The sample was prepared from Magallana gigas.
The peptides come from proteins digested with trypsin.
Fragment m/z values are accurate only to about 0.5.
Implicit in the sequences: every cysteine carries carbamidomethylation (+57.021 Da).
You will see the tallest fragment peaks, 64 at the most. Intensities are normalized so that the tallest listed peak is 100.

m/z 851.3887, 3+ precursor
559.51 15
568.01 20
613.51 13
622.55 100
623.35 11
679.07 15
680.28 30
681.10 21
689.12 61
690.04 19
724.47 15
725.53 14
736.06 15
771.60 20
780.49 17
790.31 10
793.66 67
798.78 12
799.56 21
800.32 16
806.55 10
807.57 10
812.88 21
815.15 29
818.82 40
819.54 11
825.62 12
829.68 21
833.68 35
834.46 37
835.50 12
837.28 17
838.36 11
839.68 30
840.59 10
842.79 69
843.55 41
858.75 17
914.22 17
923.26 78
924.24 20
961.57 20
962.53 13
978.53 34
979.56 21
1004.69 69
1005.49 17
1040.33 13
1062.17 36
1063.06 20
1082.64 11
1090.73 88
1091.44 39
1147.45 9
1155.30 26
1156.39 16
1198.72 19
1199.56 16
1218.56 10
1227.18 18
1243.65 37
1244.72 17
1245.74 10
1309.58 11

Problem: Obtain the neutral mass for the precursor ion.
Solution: 2551.144 Da; that is (m/z − 1.00728) times 3.

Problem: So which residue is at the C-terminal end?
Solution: Lysine, K.

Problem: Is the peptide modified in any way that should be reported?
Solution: No, there is none to report.

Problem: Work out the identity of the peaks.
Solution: 961.57: y8 | 1243.65: y11 | 622.55: y11 2+ | 679.07: y12 2+ | 736.06: y13 2+ | 771.60: y14 2+ | 815.15: y15 2+ | 858.75: y16 2+ | 923.26: y17 2+ | 1004.69: y18 2+ | 1062.17: y19 2+ | 1090.73: y20 2+ | 1155.30: y21 2+ | 1198.72: y22 2+ | 1227.18: y23 2+ | 837.28: b8 | 1309.58: b13 | 838.36: b8 M+1 | 962.53: y8 M+1 | 1244.72: y11 M+1

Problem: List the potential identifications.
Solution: VGSEGDYESSANLPGQDHTYQGLK [0.99]

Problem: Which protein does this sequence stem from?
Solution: G patch domain-containing protein 1 (A0A8W8JXI4), residues 2609 to 2632; the same sequence is also encoded elsewhere (other genes: 3).